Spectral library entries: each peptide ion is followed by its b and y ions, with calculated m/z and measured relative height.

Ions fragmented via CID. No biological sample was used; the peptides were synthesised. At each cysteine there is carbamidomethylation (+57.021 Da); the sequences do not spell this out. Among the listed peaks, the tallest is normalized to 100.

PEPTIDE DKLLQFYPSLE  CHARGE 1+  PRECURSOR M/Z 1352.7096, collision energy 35
445.229 13 y4
470.297 3 b4
598.356 13 b5
608.293 11 y5
745.424 23 b6
755.361 2 y6
883.420 4 y7
908.488 100 b7
996.504 3 y8
1005.540 5 b8
1092.572 6 b9
1109.588 3 y9
1205.656 22 b10
1237.683 5 y10

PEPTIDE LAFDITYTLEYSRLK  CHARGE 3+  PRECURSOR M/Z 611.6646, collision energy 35
185.128 2 b2
252.169 1 y4^2
260.197 1 y2
332.197 1 b3
398.222 1 y6^2
416.298 1 y3
447.224 1 b4
454.764 1 y7^2
503.330 1 y4
505.287 1 y8^2
560.308 1 b5
586.819 1 y9^2
637.343 4 y10^2
661.356 1 b6
666.393 1 y5
693.885 5 y11^2
751.398 12 y12^2
787.398 1 b13^2
795.436 1 y6
824.933 100 y13^2
843.940 1 b14^2
860.451 15 y14^2
908.520 1 y7
925.467 1 b8
1009.568 1 y8
1038.551 1 b9
1167.593 1 b10
1273.679 1 y10
1330.656 1 b11
1573.790 1 b13

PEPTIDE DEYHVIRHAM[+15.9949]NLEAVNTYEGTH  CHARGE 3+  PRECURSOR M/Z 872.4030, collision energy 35
257.124 1 y2
273.103 1 b4^2
314.146 11 y3
379.179 1 b6^2
408.140 1 b3
443.188 6 y4
457.230 1 b7^2
496.228 1 y9^2
525.759 5 b8^2
545.199 20 b4
561.278 13 b9^2
606.252 9 y5
617.291 2 y11^2
634.796 10 b10^2
644.267 28 b5
674.312 1 y12^2
691.817 43 b11^2
707.299 14 y6
747.830 2 y13^2
748.359 61 b12^2
757.352 17 b6
783.349 6 y14^2
812.880 100 b13^2
821.342 63 y7
848.399 82 b14^2
897.933 50 b15^2
913.453 16 b7
920.411 37 y8
929.929 17 y16^2
954.955 44 b16^2
986.471 58 y17^2
991.448 51 y9
1005.479 19 b17^2
1036.005 35 y18^2
1050.512 11 b8
1087.010 11 b18^2
1104.534 18 y19^2
1120.491 42 y10
1121.549 23 b9
1151.531 50 b19^2
1180.042 16 b20^2
1186.066 4 y20^2
1230.566 42 b21^2
1233.575 7 y11
1250.587 1 y21^2
1268.584 2 b10
1347.618 8 y12
1382.627 1 b11
1494.653 5 y13
1495.711 3 b12
1565.690 2 y14
1624.754 2 b13
1695.791 1 b14
1794.859 2 b15
1908.902 1 b16

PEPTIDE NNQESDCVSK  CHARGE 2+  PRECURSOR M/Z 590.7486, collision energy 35
229.093 10 b2
234.145 6 y2
304.639 4 y5^2
333.213 5 y3
348.155 4 y6^2
357.152 8 b3
412.676 1 y7^2
476.706 11 y8^2
486.194 12 b4
493.244 15 y4
533.727 25 y9^2
573.226 100 b5
608.271 13 y5
688.253 4 b6
695.303 20 y6
824.345 29 y7
848.284 3 b7
947.352 5 b8
952.404 12 y8
1034.384 4 b9
1066.447 1 y9

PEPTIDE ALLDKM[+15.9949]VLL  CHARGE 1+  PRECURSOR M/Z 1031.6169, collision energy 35
298.213 1 b3
413.239 4 b4
491.290 1 y4
541.334 7 b5
619.385 6 y5
688.370 14 b6
734.412 5 y6
787.438 50 b7
847.496 5 y7
900.522 100 b8

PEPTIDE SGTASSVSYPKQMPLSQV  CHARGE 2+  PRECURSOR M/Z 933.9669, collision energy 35
317.146 1 b4
333.177 6 y3
404.178 2 b5
446.261 1 y4
491.210 2 b6
514.284 1 y9^2
533.264 1 b11^2
543.314 45 y5
590.278 5 b7
597.293 1 b12^2
639.332 1 y11^2
674.354 9 y6
677.310 5 b8
732.382 2 y13^2
767.882 5 b15^2
775.898 2 y14^2
802.413 7 y7
811.398 11 b16^2
811.416 11 y15^2
840.373 16 b9
861.940 4 y16^2
875.427 32 b17^2
890.451 4 y17^2
930.508 1 y8
937.426 1 b10
1027.560 100 y9
1065.521 2 b11
1190.624 22 y10
1193.580 10 b12
1277.656 45 y11
1324.620 66 b13
1376.724 8 y12
1421.673 1 b14
1463.756 5 y13
1534.757 15 b15
1550.788 2 y14
1621.789 8 b16
1621.825 8 y15

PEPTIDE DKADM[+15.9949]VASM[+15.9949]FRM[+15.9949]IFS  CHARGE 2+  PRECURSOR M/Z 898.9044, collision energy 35
253.118 1 y2
315.166 3 b3
366.202 1 y3
374.171 1 b7^2
430.193 18 b4
482.225 1 y7^2
491.204 1 b9^2
513.238 7 y4
561.260 1 y9^2
577.229 4 b5
610.794 3 y10^2
642.789 4 b11^2
669.339 13 y5
676.297 13 b6
684.311 13 y11^2
716.307 12 b12^2
741.825 12 y12^2
747.334 13 b7
772.849 63 b13^2
777.344 8 y13^2
816.407 16 y6
841.391 39 y14^2
846.383 100 b14^2
963.443 7 y7
981.402 5 b9
1050.475 19 y8
1121.512 24 y9
1128.470 6 b10
1220.580 10 y10
1284.571 4 b11
1367.616 15 y11
1431.607 1 b12
1482.643 6 y12
1544.691 1 b13
1553.680 5 y13

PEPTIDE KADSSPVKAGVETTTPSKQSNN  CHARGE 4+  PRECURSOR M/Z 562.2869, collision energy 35
200.139 1 b2
201.603 1 b4^2
245.119 1 b5^2
247.104 1 y2
295.499 1 b9^3
295.648 1 y5^2
314.507 1 b10^3
315.166 1 b3
334.136 1 y3
339.164 1 y6^2
343.179 1 b7^2
347.529 1 b11^3
390.544 1 b12^3
424.226 2 b13^3
438.215 12 y8^2
442.745 2 b9^2
462.194 3 y4
489.230 5 b5
520.790 4 b11^2
521.265 4 y15^3
523.942 2 b16^3
554.288 1 y16^3
585.312 7 b12^2
586.283 2 b6
586.639 2 y17^3
590.289 3 y5
595.651 1 b18^3
603.784 3 y11^2
615.650 1 y18^3
635.836 5 b13^2
644.660 2 y19^3
653.318 2 y12^2
667.348 6 b20^3
677.321 47 y6
685.352 9 b7
686.359 31 b14^2
705.362 24 b21^3
717.347 1 y14^2
736.883 100 b15^2
774.374 59 y7
781.394 1 y15^2
785.410 1 b16^2
813.446 1 b8
828.926 1 b17^2
830.929 1 y16^2
875.422 3 y8
879.455 1 y17^2
884.484 1 b9
892.973 2 b18^2
941.505 1 b10
966.487 1 y19^2
976.469 1 y9
1000.518 1 b20^2
1040.573 1 b11
1057.540 1 b21^2
1059.519 1 y21^2
1077.517 1 y10
1169.616 1 b12
1206.560 1 y11
1270.664 1 b13
1362.650 1 y13

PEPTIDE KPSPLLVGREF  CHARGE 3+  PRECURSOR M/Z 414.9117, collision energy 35
157.097 1 b3^2
166.086 7 y1
205.624 1 b4^2
226.119 1 y3^2
226.155 1 b2
254.629 3 y4^2
262.166 2 b5^2
295.129 1 y2
304.164 61 y5^2
313.187 1 b3
318.708 37 b6^2
360.706 22 y6^2
368.242 65 b7^2
410.240 1 b4
451.230 2 y3
465.774 2 y8^2
474.803 1 b9^2
508.251 100 y4
509.290 29 y9^2
523.324 40 b5
539.324 17 b10^2
557.816 1 y10^2
607.320 50 y5
636.408 71 b6
720.404 3 y6
735.476 1 b7
948.599 1 b9

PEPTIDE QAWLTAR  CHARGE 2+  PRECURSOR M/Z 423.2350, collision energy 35
175.119 7 y1
200.103 11 b2
230.648 1 y4^2
246.156 36 y2
323.687 18 y5^2
347.204 100 y3
359.206 3 y6^2
386.182 21 b3
460.288 36 y4
499.266 4 b4
600.314 3 b5
646.367 29 y5
671.351 2 b6
717.404 4 y6

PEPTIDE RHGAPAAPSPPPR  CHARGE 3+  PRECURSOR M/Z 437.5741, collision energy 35
136.589 1 y2^2
175.119 1 y1
185.116 3 y3^2
233.642 9 y4^2
260.143 1 b5^2
272.172 1 y2
277.158 1 y5^2
294.167 1 b2
295.662 6 b6^2
325.685 100 y6^2
331.180 34 b7^2
351.189 1 b3
361.203 5 y7^2
369.224 2 y3
379.706 5 b8^2
422.226 3 b4
423.222 20 b9^2
445.248 1 y9^2
466.277 18 y4
471.749 1 b10^2
509.277 1 y11^2
519.279 1 b5
553.309 4 y5
568.802 1 b12^2
577.807 1 y12^2
590.316 5 b6
650.362 16 y6
661.353 60 b7
721.399 1 y7
792.436 1 y8
845.438 1 b9
889.489 1 y9

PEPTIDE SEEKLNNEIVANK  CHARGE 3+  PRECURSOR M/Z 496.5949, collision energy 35
147.113 1 y1
216.134 2 y4^2
217.082 27 b2
261.156 2 y2
272.676 7 y5^2
294.155 1 b5^2
332.193 19 y3
337.198 1 y6^2
346.124 4 b3
351.177 1 b6^2
394.219 5 y7^2
408.198 8 b7^2
431.261 100 y4
451.241 3 y8^2
472.720 64 b8^2
474.219 5 b4
507.783 2 y9^2
529.262 27 b9^2
544.345 77 y5
571.830 10 y10^2
578.796 7 b10^2
587.304 3 b5
614.314 2 b11^2
636.351 89 y11^2
671.336 3 b12^2
673.388 7 y6
700.873 4 y12^2
701.346 9 b6
787.431 2 y7
815.389 3 b7
901.474 1 y8
944.432 22 b8
1014.558 1 y9
1057.516 2 b9
1156.584 1 b10
1227.622 1 b11